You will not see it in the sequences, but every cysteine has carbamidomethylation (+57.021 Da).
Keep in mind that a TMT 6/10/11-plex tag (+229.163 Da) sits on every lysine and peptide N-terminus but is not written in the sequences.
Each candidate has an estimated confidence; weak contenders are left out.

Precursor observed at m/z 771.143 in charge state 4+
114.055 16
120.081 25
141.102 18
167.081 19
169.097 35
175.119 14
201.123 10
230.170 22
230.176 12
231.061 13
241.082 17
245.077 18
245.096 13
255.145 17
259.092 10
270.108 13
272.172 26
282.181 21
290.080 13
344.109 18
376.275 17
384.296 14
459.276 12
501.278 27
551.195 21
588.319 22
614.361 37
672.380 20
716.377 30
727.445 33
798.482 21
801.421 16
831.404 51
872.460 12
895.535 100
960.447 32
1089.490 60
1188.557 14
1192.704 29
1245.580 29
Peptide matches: {"TQEQDEEVGLGTEEDPSLPALLTQPR": 0.99}
Mods: only the fixed ones
Formula: C128[13C]4H214N33[15N]O50
Calculated monoisotopic mass: 3080.5353 Da
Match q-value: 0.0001
Protein match: DNA-directed RNA polymerase I subunit RPA1 (POLR1A, O95602)
Species: Homo sapiens
Residues the ladder does not order: T1-Q2, L10-D15, P16-L18, T23-Q24
Identified fragments:
141.102,int. PA-CO
169.097,int. PA
175.119,y1
201.123,int. SL
230.170,tag ion
241.082,int. EE-H2O
245.077,int. DE
255.145,y2-NH3
259.092,int. EE
272.172,y2
282.181,int. LPA
459.276,b2
501.278,y4
588.319,b3
614.361,y5
716.377,b4
727.445,y6
798.482,y7
831.404,b5
895.535,y8
960.447,b6
1089.490,b7
1188.557,b8
1192.704,y11
1245.580,b9

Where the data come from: Organism of origin: Homo sapiens. Sample details: run type: fraction series; material: cells; fraction: 1. Proteolysis: trypsin. The instrument was Q Exactive HF, and the fragmentation method was HCD.